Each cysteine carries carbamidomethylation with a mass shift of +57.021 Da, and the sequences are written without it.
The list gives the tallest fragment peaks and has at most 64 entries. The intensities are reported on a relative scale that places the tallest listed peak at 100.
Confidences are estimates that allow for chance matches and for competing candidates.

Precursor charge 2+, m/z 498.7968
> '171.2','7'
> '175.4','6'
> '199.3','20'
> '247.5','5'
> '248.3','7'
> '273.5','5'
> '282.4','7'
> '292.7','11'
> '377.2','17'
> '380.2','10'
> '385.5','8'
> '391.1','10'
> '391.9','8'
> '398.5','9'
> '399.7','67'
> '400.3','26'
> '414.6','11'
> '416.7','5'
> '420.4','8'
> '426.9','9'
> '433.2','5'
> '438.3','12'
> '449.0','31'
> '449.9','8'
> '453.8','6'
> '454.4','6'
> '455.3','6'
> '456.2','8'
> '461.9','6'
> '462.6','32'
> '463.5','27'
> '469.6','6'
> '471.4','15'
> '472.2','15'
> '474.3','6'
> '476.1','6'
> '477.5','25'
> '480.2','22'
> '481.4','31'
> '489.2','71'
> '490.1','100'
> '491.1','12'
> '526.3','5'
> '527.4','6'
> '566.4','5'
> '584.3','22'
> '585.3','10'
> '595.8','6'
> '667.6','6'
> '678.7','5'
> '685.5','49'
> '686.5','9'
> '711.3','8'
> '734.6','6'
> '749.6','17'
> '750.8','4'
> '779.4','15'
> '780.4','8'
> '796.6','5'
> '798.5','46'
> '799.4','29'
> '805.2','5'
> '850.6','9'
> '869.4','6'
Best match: VVLTGAHATK (high, 99%)
Mass error: +2.7 ppm | Matched intensity: 45% | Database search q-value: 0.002 | Organism: Serendipita vermifera | Precursor neutral mass: 995.579 Da | Specificity: one end was not made by the enzyme | Order not fixed by the main ion series: none
Annotated peaks:
248.3 → y2
456.2 → y4
527.4 → y5
584.3 → y6
292.7 → y6(2+)
685.5 → y7
798.5 → y8
399.7 → y8(2+)
199.3 → b2
678.7 → b7
749.6 → b8
850.6 → b9
438.3 → y4-18
566.4 → y6-18
171.2 → a2
385.5 → a4
490.1 → precursor-18(2+)
585.3 → y6 13C
686.5 → y7 13C
799.4 → y8 13C

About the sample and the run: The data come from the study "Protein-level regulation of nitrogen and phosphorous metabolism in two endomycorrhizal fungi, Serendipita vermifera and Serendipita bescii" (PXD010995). Source organism: Serendipita vermifera MAFF 305830. Sample conditions: method: 2D LC-MS/MS, LTQ Orbitrap. The digesting enzyme was trypsin. Low-resolution MS/MS; allow 0.5 m/z on fragment masses.